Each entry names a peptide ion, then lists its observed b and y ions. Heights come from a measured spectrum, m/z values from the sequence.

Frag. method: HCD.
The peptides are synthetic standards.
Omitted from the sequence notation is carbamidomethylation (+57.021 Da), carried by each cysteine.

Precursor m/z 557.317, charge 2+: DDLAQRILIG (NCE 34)
189.12 53 y2+
231.06 42 b2+
302.21 2 y3+
344.15 31 b3+
350.17 41 b6++
406.72 8 b7++
415.18 7 b4+
442.29 2 y8++
463.26 3 b8++
543.24 1 b5+
571.39 17 y5+
699.34 55 b6+
699.45 42 y6+
770.49 85 y7+
812.43 70 b7+
883.57 17 y8+
925.51 100 b8+

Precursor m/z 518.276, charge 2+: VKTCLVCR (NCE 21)
175.12 4 y1+
228.17 43 b2+
329.22 8 b3+
335.15 4 y2+
404.69 3 y6++
434.22 6 y3+
468.74 26 y7++
489.25 1 b4+
547.30 5 y4+
602.33 2 b5+
701.40 2 b6+
707.33 20 y5+
808.38 100 y6+
861.43 2 b7+

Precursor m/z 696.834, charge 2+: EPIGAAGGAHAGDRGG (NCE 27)
227.10 12 b2+
289.16 21 y3+
340.19 6 b3+
370.68 2 y8++
397.21 8 b4+
399.19 2 y9++
404.19 4 y4+
427.70 16 y10++
461.21 35 y5+
463.22 28 y11++
468.25 16 b5+
498.73 18 y12++
527.24 76 y13++
532.25 37 y6+
539.28 19 b6+
583.79 40 y14++
596.30 5 b7+
630.81 4 b14++
632.31 62 y15++
653.33 2 b8+
659.32 3 b15++
669.31 44 y7+
724.36 7 b9+
740.34 16 y8+
797.36 29 y9+
854.39 100 y10+
861.42 6 b10+
925.42 86 y11+
932.46 5 b11+
996.46 18 y12+
1053.48 70 y13+
1104.51 5 b13+
1166.57 20 y14+

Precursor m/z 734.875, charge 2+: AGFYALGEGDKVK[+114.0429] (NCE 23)
261.16 37 y1+
276.13 12 b3+
360.22 10 y2+
439.20 13 b4+
480.26 1 y8++
488.32 7 y3+
510.23 34 b5+
515.78 1 y9++
597.31 12 y10++
603.35 5 y4+
623.32 36 b6+
660.37 31 y5+
670.85 8 y11++
680.34 8 b7+
699.36 3 y12++
789.41 18 y6+
809.38 12 b8+
846.43 100 y7+
866.40 2 b9+
959.52 38 y8+
981.43 3 b10+
1030.55 26 y9+
1109.53 5 b11+
1193.62 5 y10+
1208.59 26 b12+

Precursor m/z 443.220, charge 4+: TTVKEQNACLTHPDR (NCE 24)
203.10 15 b2+
262.63 2 y4++
313.16 2 y5++
369.70 4 y6++
387.20 14 y3+
401.21 2 b7++
449.71 15 y7++
485.23 11 y8++
490.24 22 y12+++
523.26 100 y13+++
524.26 8 y4+
542.25 7 y9++
556.94 39 y14+++
606.28 3 y10++
625.31 5 y5+
670.80 12 y11++
687.37 1 b6+
734.85 5 y12++
738.39 2 y6+
898.42 1 y7+

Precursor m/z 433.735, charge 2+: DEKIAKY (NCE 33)
182.08 100 y1+
245.08 22 b2+
310.18 45 y2+
311.70 22 y5++
343.20 3 b6++
373.17 22 b3+
376.22 15 y6++
381.21 54 y3+
486.26 47 b4+
494.30 38 y4+
557.29 34 b5+
622.39 43 y5+
685.39 8 b6+
751.43 3 y6+

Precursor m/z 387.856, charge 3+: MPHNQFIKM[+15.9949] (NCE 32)
166.05 57 y1+
240.60 3 b4++
294.15 100 y2+
304.63 2 b5++
366.16 5 b3+
407.23 38 y3+
467.23 38 y7++
480.20 5 b4+
515.76 26 y8++
554.30 14 y4+
608.26 9 b5+
682.36 3 y5+
796.40 17 y6+
933.46 4 y7+

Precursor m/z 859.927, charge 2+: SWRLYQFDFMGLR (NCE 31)
175.12 27 y1+
274.12 16 b2+
288.20 2 y2+
345.22 5 y3+
430.22 17 b3+
476.26 5 y4+
543.30 2 b4+
548.76 3 b8++
622.30 2 b9++
623.33 100 y5+
706.37 6 b5+
716.33 2 b11++
723.37 9 y11++
738.36 8 y6+
816.41 5 y12++
834.43 7 b6+
885.43 13 y7+
981.49 4 b7+
1013.49 15 y8+
1096.52 87 b8+
1176.55 24 y9+
1243.59 9 b9+
1289.63 26 y10+
1374.63 8 b10+
1431.65 11 b11+
1544.74 11 b12+

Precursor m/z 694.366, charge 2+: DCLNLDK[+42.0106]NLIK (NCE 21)
147.11 35 y1+
260.20 23 y2+
276.06 82 b2+
373.28 8 y3+
389.15 33 b3+
487.32 18 y4+
500.30 2 y8++
503.19 31 b4+
556.84 20 y9++
564.77 1 b9++
616.28 37 b5+
636.85 11 y10++
657.43 23 y5+
731.30 8 b6+
772.46 81 y6+
885.54 49 y7+
901.41 7 b7+
999.58 100 y8+
1015.45 4 b8+
1112.67 52 y9+
1128.54 15 b9+
1241.62 16 b10+

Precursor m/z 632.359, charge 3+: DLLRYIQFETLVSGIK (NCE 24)
147.11 11 y1+
229.12 29 b2+
308.71 3 y6++
317.22 9 y3+
331.19 3 b5++
342.20 3 b3+
359.23 8 y7++
387.73 11 b6++
404.25 25 y4+
423.75 3 y8++
451.76 50 b7++
497.28 18 y9++
498.30 9 b4+
503.32 44 y5+
525.29 26 b8++
561.31 10 y10++
589.81 17 b9++
616.40 32 y6+
617.86 1 y11++
640.34 20 b10++
661.37 19 b5+
696.88 4 b11++
717.45 100 y7+
774.45 53 b6+
777.44 12 y13++
789.93 1 b13++
833.98 48 y14++
846.49 47 y8+
902.51 67 b7+
993.56 67 y9+
1049.58 15 b8+
1121.62 10 y10+
1178.62 7 b9+
1279.67 3 b10+

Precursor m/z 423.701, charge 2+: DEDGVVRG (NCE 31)
232.14 8 y2+
245.08 31 b2+
331.21 34 y3+
360.10 5 b3+
417.13 3 b4+
430.28 9 y4+
487.30 60 y5+
602.33 100 y6+

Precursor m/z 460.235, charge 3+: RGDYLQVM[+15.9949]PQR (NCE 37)
175.12 35 y1+
200.62 5 y3++
303.18 6 y2+
329.16 93 b3+
367.19 1 b6++
400.23 86 y3+
492.22 100 b4+
547.27 17 y4+
605.30 51 b5+
646.33 12 y5+
733.36 43 b6+
774.39 4 y6+
832.43 7 b7+
887.48 2 y7+

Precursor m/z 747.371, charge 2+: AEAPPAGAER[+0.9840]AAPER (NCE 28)
175.12 1 y1+
201.09 6 b2+
272.12 4 b3+
369.18 1 b4+
401.21 6 y3+
472.25 3 y4+
537.27 1 b6+
543.29 2 y5+
563.29 5 y11++
594.29 1 b7+
611.81 100 y12++
647.33 8 y13++
700.37 1 y6+
829.42 1 y7+
900.45 1 y8+
957.47 4 y9+
1028.51 2 y10+
1125.56 14 y11+
1222.62 5 y12+